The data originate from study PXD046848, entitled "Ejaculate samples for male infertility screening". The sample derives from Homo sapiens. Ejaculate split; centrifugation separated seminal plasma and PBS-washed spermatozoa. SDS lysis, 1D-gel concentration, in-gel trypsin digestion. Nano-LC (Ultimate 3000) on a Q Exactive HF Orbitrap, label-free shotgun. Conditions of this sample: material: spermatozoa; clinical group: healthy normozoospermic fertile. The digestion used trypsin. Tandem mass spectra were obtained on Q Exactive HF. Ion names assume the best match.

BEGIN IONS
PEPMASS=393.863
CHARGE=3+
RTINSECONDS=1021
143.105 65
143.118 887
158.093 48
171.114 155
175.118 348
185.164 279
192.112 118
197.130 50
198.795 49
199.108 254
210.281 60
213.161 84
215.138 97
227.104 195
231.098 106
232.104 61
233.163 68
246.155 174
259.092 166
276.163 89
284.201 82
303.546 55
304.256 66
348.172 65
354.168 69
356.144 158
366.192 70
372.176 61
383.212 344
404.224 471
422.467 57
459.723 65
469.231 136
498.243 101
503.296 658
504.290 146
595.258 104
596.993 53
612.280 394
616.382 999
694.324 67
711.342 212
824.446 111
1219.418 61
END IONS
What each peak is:
158.093,y1-NH3+
175.118,y1+
192.112,y3++
199.108,a2+
227.104,b2+
246.155,y2+
356.144,b3+
366.192,y3-NH3+
372.176,internal-EEL
383.212,y3+
469.231,b4+
498.243,y4+
595.258,y5-NH3+
612.280,y5+
694.324,y6-NH3+
711.342,y6+
824.446,y7+
Proposed sequence: PEELVNDHAR
Reliability: 99%
Other contenders: -
PTMs: none; Elemental formula: C49H78N16O18; Theoretical neutral mass: 1178.5680 Da; Intensity explained: 36%; Cleavages seen: 8 of 9; Order taken from the database: P1-E2